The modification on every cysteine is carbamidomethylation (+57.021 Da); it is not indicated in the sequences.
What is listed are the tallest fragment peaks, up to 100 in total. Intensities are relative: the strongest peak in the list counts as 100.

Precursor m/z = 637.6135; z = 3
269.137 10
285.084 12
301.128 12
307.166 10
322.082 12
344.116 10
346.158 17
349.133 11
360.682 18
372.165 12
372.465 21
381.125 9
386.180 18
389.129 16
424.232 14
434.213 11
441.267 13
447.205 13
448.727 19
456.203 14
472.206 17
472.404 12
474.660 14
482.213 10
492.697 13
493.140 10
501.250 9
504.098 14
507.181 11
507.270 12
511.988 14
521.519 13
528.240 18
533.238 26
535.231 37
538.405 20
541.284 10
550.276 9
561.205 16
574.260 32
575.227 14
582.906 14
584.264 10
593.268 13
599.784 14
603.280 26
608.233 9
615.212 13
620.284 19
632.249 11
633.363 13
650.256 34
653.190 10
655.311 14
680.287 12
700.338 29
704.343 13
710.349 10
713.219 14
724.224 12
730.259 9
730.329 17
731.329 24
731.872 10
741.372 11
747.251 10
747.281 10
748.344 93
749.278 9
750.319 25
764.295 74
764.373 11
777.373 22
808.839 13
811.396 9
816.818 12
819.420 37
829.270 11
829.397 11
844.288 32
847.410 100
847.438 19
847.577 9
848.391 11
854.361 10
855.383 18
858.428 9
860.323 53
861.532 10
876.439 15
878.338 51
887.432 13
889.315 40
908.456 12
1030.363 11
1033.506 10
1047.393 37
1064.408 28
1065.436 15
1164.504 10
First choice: FTFHSQVWNNDNDMR
Posterior probability: 0.99
Not ruled out: none found
PTMs: none; Elemental formula: C83H115N25O26S; Theoretical neutral mass: 1909.8166 Da; Precursor error: +1.1 ppm; Share of listed intensity explained: 39%; Bond coverage: 7 of 14; Precursor neutral mass: 1909.819 Da; Stretches of unproven order: F1-S5, N12-R15
Ion assignments:
- 535.231: y4
- 650.256: y5
- 764.295: y6
- 878.338: y7
- 1064.408: y8
- 620.284: b5
- 748.344: b6
- 847.410: b7
- 1033.506: b8
- 574.260: b9++
- 632.249: y5-H2O
- 747.281: y6-NH3
- 860.323: y7-H2O
- 1047.393: y8-NH3
- 730.329: b6-H2O
- 731.329: b6-NH3
- 829.397: b7-H2O
- 680.287: b11-NH3++
- 819.420: a7
- 372.165: int FHS
- 386.180: int TFH

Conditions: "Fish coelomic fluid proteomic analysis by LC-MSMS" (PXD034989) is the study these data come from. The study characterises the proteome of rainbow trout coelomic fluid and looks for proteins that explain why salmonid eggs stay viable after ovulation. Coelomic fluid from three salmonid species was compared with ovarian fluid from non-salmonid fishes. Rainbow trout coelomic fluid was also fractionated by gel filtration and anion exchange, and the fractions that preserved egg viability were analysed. Enzyme used for proteolysis: trypsin. These spectra were measured on timsTOF Pro.